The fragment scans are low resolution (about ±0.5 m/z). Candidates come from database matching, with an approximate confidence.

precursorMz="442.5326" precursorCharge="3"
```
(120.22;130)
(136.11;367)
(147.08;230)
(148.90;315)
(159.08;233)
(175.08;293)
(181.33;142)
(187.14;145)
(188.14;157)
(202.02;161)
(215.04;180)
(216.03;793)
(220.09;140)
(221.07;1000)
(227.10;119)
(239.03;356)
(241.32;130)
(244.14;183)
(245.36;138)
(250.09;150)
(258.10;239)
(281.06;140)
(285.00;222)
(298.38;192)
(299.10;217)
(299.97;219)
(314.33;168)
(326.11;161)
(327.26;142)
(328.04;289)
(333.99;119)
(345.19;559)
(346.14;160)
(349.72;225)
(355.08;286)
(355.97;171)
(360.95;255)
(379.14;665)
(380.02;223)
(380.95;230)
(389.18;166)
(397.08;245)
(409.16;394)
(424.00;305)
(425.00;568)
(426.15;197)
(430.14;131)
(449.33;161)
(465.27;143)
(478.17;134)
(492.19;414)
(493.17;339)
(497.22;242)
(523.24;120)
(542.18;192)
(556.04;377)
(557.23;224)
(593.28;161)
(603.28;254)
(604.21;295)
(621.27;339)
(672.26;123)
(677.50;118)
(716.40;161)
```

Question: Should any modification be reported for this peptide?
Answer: Yes - oxidation on M9.

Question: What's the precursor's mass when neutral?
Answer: (m/z − 1.00728) × 3 = 1324.576 Da.

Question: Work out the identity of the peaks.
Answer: b2 216.03, b3 379.14, y3 409.16, y8++ or y4 556.04, immonium Y 136.11, y1 175.08, b3 isotope 380.02, b4 542.18

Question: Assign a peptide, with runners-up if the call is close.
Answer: TNYYVEFSM[Oxidation]R, probability 0.99

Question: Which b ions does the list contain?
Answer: b2, b3 and b4.

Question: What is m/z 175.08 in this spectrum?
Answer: Ion: y1. m/z: 175.08. Corresponds to the last residue (R), charge 1+.

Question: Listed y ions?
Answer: y1 and y3.